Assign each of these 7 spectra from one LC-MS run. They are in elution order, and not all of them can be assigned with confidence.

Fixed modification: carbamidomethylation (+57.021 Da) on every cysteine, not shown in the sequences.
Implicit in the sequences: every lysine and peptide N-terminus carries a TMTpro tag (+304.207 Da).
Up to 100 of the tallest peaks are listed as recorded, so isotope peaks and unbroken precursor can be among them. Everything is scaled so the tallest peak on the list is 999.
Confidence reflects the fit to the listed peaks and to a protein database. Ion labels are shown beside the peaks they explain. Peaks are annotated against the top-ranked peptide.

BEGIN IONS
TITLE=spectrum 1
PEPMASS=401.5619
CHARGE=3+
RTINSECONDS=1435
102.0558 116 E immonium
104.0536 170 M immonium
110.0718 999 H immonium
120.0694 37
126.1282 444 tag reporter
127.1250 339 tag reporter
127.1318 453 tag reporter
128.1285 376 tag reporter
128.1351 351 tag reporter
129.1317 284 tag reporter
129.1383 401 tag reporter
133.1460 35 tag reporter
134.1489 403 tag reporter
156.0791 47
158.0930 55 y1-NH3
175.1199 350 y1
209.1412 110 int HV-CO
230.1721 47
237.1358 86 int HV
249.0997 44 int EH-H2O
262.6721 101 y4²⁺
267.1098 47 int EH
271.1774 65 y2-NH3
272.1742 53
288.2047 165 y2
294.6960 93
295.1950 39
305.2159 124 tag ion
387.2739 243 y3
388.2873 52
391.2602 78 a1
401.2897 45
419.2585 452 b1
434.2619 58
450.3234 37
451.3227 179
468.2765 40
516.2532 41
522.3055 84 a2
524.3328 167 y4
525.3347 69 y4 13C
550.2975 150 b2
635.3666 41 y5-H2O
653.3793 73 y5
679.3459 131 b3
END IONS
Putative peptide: NMEHVLR
Certainty: almost certain

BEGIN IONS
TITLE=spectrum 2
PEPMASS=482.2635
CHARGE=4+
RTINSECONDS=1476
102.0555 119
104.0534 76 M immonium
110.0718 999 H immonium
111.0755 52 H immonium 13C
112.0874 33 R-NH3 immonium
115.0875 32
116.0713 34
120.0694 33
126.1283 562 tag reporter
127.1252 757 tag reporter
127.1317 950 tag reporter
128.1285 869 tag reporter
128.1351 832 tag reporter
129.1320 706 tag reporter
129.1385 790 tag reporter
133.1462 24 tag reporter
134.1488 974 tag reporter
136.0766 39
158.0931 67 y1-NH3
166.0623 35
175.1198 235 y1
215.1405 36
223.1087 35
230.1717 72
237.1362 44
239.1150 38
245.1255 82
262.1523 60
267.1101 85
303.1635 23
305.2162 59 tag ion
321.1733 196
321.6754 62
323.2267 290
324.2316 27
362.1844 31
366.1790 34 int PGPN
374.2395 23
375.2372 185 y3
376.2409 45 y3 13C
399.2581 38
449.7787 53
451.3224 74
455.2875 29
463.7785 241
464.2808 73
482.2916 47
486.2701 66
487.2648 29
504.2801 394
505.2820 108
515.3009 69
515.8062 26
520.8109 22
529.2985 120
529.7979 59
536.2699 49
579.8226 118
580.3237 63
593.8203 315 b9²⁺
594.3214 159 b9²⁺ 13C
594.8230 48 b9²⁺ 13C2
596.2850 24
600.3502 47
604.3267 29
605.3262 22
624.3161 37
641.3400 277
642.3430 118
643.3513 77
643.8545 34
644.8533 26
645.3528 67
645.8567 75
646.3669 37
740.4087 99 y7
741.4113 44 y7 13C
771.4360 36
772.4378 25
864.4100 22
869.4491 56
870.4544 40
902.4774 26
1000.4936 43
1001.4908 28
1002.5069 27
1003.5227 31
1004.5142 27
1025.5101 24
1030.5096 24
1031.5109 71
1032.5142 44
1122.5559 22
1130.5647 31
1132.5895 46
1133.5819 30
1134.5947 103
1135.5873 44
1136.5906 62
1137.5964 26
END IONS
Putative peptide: M[+15.9949]ATASIPGHPGPNSLR
Certainty: about even
Not ruled out: SLM[+15.9949]SADNVRQQLSR via the M+1 peak (less likely)
Different peptides fit this precursor.

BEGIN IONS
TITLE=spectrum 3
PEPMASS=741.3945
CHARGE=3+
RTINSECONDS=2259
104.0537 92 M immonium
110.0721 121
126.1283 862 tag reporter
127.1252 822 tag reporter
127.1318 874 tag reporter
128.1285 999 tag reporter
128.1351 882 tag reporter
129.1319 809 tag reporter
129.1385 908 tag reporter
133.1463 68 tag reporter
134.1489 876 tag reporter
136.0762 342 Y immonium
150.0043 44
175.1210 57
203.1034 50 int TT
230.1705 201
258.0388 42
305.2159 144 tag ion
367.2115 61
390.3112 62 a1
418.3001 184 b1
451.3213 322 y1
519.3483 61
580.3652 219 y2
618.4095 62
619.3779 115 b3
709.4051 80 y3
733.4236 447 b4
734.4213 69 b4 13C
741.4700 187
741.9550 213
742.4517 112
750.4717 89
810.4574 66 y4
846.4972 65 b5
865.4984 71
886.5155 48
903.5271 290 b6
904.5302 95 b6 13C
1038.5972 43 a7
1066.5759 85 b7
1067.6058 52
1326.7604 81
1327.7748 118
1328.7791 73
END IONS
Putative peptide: ISNNLGYMNTTEEK
Certainty: almost certain

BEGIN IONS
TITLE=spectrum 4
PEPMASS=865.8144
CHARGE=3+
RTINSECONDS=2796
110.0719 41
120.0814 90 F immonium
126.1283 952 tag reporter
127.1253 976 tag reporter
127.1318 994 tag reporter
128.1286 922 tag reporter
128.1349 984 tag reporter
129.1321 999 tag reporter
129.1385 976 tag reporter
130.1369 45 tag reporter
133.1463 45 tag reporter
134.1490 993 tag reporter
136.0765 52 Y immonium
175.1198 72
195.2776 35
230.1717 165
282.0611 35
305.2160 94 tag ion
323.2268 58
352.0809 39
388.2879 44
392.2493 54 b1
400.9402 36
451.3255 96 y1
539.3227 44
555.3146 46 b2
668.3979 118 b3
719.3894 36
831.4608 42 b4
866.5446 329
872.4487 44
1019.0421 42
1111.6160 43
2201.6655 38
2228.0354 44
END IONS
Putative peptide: SYLYFEEKDFVDK
Certainty: highly likely

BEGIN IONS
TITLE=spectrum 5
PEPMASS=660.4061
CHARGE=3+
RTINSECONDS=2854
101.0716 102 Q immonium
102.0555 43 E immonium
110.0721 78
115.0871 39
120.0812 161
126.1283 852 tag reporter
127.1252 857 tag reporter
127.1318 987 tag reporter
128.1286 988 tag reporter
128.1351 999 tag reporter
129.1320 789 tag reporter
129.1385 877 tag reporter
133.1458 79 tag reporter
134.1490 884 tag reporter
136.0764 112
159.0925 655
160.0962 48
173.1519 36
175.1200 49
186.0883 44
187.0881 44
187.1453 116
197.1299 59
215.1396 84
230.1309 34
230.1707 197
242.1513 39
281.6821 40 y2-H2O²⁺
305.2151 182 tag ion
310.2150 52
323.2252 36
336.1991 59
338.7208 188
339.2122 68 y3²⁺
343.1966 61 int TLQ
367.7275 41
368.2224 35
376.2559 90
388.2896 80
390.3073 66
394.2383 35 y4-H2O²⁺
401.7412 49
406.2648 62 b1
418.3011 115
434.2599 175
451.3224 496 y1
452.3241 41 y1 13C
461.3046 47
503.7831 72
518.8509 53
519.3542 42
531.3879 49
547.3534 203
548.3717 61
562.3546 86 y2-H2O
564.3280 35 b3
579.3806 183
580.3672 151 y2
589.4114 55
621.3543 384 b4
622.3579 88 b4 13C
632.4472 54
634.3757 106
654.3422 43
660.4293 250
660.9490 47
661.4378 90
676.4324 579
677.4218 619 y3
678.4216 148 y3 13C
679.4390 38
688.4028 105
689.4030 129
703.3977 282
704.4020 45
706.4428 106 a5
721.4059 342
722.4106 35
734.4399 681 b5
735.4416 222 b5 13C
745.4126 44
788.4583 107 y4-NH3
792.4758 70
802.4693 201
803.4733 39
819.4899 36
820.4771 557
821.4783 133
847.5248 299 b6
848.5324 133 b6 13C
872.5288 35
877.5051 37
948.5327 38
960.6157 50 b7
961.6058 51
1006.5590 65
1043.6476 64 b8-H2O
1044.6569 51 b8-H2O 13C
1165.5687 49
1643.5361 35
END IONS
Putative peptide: TGTGLLLTLQPEK
Certainty: almost certain
Likely also present: EISSVWANLPQK, charge 3, m/z 660.72; its peaks: y2 579.3806, b3 634.3757, y3 676.4324, b4 721.4059, b5 820.4771, b6 1006.5590

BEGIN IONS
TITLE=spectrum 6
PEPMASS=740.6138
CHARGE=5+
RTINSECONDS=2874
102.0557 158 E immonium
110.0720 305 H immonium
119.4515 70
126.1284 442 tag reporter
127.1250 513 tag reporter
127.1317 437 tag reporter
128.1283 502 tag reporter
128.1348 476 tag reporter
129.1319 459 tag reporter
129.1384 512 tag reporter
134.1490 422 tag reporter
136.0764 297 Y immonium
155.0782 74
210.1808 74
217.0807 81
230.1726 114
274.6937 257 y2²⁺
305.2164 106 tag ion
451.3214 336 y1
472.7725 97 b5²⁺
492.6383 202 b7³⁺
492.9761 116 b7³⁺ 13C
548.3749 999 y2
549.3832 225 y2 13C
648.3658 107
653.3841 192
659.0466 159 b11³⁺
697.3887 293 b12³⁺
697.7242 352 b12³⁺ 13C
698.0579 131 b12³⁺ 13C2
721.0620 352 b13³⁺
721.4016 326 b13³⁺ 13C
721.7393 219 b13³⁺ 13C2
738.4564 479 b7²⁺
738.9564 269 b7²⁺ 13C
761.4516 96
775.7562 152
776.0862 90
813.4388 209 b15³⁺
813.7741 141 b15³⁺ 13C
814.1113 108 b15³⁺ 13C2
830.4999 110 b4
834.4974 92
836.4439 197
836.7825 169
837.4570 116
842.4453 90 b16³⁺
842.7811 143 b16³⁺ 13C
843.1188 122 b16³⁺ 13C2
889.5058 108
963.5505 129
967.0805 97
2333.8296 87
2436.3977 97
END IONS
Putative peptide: IQFHNVKPECLDAYNSLTEAVLPK
Certainty: highly likely

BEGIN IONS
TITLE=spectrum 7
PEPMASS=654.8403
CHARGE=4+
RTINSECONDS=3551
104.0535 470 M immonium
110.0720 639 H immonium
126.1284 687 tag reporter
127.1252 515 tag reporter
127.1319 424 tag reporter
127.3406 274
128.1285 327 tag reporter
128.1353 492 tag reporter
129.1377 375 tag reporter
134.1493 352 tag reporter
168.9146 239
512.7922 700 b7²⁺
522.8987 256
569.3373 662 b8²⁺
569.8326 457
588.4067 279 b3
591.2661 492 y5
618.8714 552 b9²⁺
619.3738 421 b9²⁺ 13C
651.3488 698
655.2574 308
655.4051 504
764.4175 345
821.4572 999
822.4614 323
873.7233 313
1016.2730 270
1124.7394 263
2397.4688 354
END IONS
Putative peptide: LGIPDSHIVLMLADDMACNAR
Certainty: highly likely

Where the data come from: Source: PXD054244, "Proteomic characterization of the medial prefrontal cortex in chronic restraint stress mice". The sample comes from Mus musculus. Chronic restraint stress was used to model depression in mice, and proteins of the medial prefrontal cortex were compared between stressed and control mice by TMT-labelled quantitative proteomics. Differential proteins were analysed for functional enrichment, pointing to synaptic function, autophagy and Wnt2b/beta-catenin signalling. The sample: material: medial prefrontal cortex. The peptides come from proteins digested with trypsin. The instrument was Orbitrap Fusion Lumos.